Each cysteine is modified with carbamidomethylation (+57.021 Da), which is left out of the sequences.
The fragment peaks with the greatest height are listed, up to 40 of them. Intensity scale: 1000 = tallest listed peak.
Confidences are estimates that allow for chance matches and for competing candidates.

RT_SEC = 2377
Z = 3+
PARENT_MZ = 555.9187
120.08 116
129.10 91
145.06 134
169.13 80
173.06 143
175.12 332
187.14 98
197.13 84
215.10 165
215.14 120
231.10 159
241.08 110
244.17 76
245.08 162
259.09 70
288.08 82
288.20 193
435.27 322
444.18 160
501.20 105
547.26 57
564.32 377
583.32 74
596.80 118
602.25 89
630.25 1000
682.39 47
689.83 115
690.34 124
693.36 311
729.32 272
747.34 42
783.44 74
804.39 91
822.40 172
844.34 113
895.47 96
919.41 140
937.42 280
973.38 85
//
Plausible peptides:
#1 RDGDGEVN(+0.98)EEEFLR, 99%
Modified residues: deamidation on N8 | Elemental formula: C68H104N20O29 | Theoretical neutral mass: 1664.7278 Da | Source protein: Centrin-1 (CETN1, Q12798) | Protein's organism: Homo sapiens | Observed mass: 1664.734 Da
Peak labels: 175.12 -> y1, 288.20 -> y2, 435.27 -> y3, 564.32 -> y4, 693.36 -> y5, 822.40 -> y6, 937.42 -> y7, 444.18 -> b4, 501.20 -> b5, 630.25 -> b6, 729.32 -> b7, 844.34 -> b8, 973.38 -> b9, 804.39 -> y6-H2O, 919.41 -> y7-H2O, 602.25 -> a6, 145.06 -> internal-DG-CO, 173.06 -> internal-DG, 215.10 -> internal-VN(+0.98), 231.10 -> internal-EE-CO, 241.08 -> internal-EE-H2O, 245.08 -> internal-N(+0.98)E, 259.09 -> internal-EE, 288.08 -> internal-DGD, 120.08 -> F immonium

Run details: The sample derives from Homo sapiens. Fragmentation was carried out by HCD.